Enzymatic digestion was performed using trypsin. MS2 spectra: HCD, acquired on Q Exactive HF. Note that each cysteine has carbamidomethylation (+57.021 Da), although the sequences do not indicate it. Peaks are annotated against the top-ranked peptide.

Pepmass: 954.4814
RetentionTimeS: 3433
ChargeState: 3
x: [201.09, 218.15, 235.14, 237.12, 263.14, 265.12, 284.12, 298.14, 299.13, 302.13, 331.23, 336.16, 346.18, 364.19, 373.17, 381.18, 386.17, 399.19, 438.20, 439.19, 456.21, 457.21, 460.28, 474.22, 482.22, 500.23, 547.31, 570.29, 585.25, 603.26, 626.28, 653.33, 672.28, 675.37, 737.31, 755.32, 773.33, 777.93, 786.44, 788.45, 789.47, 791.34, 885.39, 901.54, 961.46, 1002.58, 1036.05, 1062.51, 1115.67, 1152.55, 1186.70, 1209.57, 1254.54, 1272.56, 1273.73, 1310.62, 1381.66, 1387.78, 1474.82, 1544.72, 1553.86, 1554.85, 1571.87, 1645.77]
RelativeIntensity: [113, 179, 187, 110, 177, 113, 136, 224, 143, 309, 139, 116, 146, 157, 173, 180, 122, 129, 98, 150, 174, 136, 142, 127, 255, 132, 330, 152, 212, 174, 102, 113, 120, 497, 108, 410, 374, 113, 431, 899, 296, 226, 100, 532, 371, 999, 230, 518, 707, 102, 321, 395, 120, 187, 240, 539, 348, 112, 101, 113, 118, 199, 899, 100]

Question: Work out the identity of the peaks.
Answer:
201.09  int. AE
218.15  y2
284.12  b3-H2O
298.14  int. PAE
299.13  int. PSN
302.13  b3
331.23  y3
373.17  b4
386.17  int. PSNS
399.19  int. TPAE
456.21  b5-H2O
457.21  int. PSNSA
460.28  y4
474.22  b5
500.23  int. PAETT
547.31  y5
570.29  int. PSNSAL
585.25  b6-H2O
603.26  b6
672.28  b7-H2O
675.37  y6
773.33  b8-H2O
777.93  y15-NH3^2
786.44  y15^2
788.45  y7
791.34  b8
901.54  y8
1002.58  y9
1036.05  y20^2
1115.67  y10
1186.70  y11
1272.56  b13-H2O
1273.73  y12
1387.78  y13
1474.82  y14
1553.86  y15-H2O
1554.85  y15-NH3
1571.87  y15

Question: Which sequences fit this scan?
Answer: TAEATESTPAETTPSNSALTLIQSELAK
Assignment confidence: 99%
Looks chimeric with: YVTYATFTGDASVLEDR/2 at m/z 954.46, with b2 263.14, b3 364.19, y9 961.46, y10 1062.51, y11 1209.57, y12 1310.62, y13 1381.66, y14 1544.72, y15 1645.77